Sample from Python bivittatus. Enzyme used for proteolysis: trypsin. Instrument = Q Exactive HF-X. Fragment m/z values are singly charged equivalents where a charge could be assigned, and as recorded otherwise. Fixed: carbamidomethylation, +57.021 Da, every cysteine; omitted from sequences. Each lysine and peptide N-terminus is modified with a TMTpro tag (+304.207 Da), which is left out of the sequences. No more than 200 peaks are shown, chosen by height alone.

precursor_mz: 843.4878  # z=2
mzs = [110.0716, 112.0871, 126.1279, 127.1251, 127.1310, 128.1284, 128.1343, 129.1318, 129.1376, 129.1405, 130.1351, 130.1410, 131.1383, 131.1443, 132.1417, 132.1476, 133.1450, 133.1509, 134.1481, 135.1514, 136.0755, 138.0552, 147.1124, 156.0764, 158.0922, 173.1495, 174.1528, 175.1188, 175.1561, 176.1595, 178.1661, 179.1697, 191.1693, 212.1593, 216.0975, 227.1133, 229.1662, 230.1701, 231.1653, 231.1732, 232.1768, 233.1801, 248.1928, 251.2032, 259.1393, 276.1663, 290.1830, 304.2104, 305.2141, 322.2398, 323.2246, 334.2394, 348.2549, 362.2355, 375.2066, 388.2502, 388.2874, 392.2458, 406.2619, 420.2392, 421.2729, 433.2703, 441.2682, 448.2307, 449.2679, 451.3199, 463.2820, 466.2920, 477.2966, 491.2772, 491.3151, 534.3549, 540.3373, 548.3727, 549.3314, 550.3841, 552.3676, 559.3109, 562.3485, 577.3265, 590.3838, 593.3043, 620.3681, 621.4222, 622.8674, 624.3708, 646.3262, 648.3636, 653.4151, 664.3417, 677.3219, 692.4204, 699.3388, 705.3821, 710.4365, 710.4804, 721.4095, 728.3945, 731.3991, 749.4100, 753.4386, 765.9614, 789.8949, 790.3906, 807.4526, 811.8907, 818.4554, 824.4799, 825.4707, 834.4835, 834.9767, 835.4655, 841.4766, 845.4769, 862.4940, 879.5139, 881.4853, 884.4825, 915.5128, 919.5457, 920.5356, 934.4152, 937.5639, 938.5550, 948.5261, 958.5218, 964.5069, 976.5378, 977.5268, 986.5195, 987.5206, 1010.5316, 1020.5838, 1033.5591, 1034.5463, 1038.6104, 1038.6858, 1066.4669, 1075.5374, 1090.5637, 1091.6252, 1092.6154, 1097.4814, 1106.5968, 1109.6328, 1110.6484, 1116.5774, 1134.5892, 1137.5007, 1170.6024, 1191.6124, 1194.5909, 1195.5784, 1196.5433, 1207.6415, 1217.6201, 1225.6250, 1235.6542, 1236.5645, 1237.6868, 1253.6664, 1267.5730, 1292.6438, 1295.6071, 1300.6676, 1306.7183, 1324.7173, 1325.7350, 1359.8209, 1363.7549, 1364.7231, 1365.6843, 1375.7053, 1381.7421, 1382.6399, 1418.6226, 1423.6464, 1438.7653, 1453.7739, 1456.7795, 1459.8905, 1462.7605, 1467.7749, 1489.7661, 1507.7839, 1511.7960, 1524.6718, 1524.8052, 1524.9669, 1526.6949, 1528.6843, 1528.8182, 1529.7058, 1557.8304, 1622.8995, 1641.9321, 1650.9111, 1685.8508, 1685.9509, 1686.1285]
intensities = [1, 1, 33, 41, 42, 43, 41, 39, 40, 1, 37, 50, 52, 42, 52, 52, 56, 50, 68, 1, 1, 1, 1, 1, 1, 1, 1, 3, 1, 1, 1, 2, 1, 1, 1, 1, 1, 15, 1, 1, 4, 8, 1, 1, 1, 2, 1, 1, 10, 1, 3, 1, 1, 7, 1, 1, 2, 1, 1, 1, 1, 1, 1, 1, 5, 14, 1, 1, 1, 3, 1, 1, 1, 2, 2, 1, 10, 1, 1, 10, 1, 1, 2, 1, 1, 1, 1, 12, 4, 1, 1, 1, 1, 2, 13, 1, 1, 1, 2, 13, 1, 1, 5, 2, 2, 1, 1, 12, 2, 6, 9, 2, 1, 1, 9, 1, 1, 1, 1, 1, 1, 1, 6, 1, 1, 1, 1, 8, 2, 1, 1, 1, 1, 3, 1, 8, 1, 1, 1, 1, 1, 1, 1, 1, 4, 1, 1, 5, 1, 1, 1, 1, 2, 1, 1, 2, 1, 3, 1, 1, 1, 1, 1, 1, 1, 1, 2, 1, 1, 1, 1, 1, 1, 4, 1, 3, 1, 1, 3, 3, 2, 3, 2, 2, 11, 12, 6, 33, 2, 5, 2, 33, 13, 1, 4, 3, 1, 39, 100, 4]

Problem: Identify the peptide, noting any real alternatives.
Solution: {"GSQATLNGTTK": "high"}

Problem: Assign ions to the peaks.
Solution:
134.1481 reporter ion
133.1450 reporter ion
131.1383 reporter ion
132.1417 reporter ion
132.1476 reporter ion
133.1509 reporter ion
130.1410 reporter ion
128.1284 reporter ion
131.1443 reporter ion
127.1310 reporter ion
128.1343 reporter ion
127.1251 reporter ion
129.1376 reporter ion
129.1318 reporter ion
130.1351 reporter ion
126.1279 reporter ion
451.3199 y1
749.4100 b5
710.4365 y4
824.4799 y5
648.3636 b4
305.2141 cleaved tag
577.3265 b3
552.3676 y2
862.4940 b6
834.9767 parent-NH3^2+
976.5378 b7
1038.6104 y7
362.2355 b1
834.4835 parent-H2O^2+
937.5639 y6
449.2679 b2
653.4151 y3
1033.5591 b8
1235.6542 b10
549.3314 a3
731.3991 b5-H2O
620.3681 a4
807.4526 y5-NH3
421.2729 a2
958.5218 b7-H2O
692.4204 y4-H2O
559.3109 b3-H2O
129.1405 reporter ion
334.2394 a1
534.3549 y2-H2O
919.5457 y6-H2O
1306.7183 y10-H2O
920.5356 y6-NH3
135.1514 reporter ion
1092.6154 y8-NH3